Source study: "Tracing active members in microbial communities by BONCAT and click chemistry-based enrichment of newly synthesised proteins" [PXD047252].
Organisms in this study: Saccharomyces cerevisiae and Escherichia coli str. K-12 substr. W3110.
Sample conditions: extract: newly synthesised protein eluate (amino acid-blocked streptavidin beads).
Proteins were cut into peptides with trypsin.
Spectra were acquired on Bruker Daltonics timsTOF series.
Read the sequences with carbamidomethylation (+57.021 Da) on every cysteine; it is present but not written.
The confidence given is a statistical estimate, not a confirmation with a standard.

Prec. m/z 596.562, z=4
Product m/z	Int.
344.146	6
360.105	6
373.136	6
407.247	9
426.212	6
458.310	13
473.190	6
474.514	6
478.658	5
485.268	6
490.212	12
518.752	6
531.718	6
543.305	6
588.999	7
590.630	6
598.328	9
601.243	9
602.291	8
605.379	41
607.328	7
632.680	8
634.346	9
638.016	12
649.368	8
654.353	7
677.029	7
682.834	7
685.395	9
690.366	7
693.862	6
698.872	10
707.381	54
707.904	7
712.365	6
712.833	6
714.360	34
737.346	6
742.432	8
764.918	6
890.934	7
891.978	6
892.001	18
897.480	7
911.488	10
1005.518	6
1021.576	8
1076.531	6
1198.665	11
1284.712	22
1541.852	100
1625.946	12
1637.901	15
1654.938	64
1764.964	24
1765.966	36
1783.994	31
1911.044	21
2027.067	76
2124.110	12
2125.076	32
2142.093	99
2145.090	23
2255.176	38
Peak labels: 458.310 y4; 605.379 y5 +F; 742.432 y6 +H; 1284.712 y11; 707.381 y12++ +E; 1541.852 y13 +K; 1654.938 y14 +L; 892.001 y15++ +Q; 638.016 y16+++ +E; 2027.067 y17 +D; 2142.093 y18 +D; 2255.176 y19 +L; 601.243 b6; 634.346 y11-NH3++; 698.872 y12-NH3++; 1637.901 y14-NH3; 1764.964 y15-H2O; 1765.966 y15-NH3; 1005.518 y17-NH3++; 2124.110 y18-H2O; 2125.076 y18-NH3; 344.146 int LDD; 360.105 int DDE; 373.136 int DEQ; 473.190 int LDDE
Interpretation: GALDDEQLKESIRDAHFIGLR, probability 99%
Formula: C103H167N31O34; Calculated mass: 2382.2292 Da; Share of listed intensity explained: 66%; Bonds covered: 12 of 20; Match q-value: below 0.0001; Protein match: D-3-phosphoglycerate dehydrogenase (serA, P0A9T2); Protein's organism: Escherichia coli